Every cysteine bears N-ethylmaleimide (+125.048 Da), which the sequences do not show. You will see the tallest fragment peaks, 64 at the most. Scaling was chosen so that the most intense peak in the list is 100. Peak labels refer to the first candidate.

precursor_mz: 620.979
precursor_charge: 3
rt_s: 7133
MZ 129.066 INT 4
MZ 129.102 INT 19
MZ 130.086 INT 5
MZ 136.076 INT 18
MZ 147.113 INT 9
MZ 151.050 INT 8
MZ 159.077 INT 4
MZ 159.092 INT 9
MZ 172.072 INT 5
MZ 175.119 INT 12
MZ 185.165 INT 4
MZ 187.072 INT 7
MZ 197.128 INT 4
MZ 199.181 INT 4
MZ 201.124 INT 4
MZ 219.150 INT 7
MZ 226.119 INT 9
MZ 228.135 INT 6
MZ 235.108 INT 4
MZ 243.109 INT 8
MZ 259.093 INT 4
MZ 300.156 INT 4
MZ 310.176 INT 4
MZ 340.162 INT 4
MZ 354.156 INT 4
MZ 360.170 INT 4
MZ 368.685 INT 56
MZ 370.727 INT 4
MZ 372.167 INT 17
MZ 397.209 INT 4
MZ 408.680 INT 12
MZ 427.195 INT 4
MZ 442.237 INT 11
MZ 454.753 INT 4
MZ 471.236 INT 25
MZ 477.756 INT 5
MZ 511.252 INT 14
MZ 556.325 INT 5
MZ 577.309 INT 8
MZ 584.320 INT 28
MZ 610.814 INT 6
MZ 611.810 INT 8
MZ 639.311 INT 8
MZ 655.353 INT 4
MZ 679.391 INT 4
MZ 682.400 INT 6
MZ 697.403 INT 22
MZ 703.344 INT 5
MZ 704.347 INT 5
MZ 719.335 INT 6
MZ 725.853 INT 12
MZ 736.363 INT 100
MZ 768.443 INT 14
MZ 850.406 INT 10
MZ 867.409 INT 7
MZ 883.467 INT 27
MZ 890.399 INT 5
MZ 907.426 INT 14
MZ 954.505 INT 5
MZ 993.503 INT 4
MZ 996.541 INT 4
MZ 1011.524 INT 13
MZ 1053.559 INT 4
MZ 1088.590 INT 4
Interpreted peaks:
internal-AG 129.066
y1-H2O 129.102
y1-NH3 130.086
imm(Y) 136.076
y1 147.113
internal-AD-CO 159.077
internal-GN 172.072
internal-AD 187.072
internal-PQ 226.119
b2 235.108
internal-QN 243.109
internal-LAD 300.156
y2 310.176
internal-NPQ 340.162
b3-H2O 354.156
y6-NH3++ 360.170
y6++ 368.685
b3 372.167
y3 397.209
internal-PQNS 427.195
b8++ 442.237
b4 471.236
b9++ 477.756
y4 511.252
a5 556.325
b5 584.320
b12++ 611.810
y5 639.311
b6-H2O 679.391
b6 697.403
y6-NH3 719.335
y6 736.363
b7 768.443
y7 850.406
b8 883.467
y8-NH3 890.399
y8 907.426
b9 954.505
b10 1011.524
Proposed peptide: SFHVILADAGNPQNSYK
Confidence in the match: 99%
Elemental formula: C83H125N23O26; Calculated mass: 1859.9166 Da; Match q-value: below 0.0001; Order not fixed by the main ion series: S1-F2

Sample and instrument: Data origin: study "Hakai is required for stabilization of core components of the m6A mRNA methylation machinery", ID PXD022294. The material is from Drosophila melanogaster. Sample details: strain: S2R+; material: cells; genotype: control knockdown (lacZ dsRNA). Protease: trypsin. Spectra from Q Exactive Plus, fragmentation method HCD.